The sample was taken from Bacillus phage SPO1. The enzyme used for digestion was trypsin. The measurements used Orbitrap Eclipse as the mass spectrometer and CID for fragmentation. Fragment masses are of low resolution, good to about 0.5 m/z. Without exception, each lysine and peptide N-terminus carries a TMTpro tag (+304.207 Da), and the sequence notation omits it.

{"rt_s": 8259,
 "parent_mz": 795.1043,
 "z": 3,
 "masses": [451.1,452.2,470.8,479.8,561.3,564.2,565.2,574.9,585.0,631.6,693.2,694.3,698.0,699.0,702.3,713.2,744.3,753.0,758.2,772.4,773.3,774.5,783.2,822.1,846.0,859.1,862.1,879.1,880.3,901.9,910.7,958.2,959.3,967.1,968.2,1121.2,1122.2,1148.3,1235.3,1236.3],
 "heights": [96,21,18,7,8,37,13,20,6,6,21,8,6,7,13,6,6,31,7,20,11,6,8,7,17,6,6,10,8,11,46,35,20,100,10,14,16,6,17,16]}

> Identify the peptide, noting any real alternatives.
{"PDQLTVYNPATGEEIK": "confident"}

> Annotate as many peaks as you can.
mz,ion
451.1,y1
452.2,y1 13C
564.2,y2
565.2,y2 13C
574.9,y8^2+
631.6,y9^2+
693.2,y3
694.3,y3 13C
702.3,b10^2+
713.2,y10^2+
753.0,b11^2+
758.2,b4
772.4,b12-18^2+
822.1,y4
846.0,b13^2+
859.1,b5
862.1,y5-17
879.1,y5
910.7,b14^2+
958.2,b6
959.3,b6 13C
967.1,b15^2+
1121.2,b7
1148.3,y8
1235.3,b8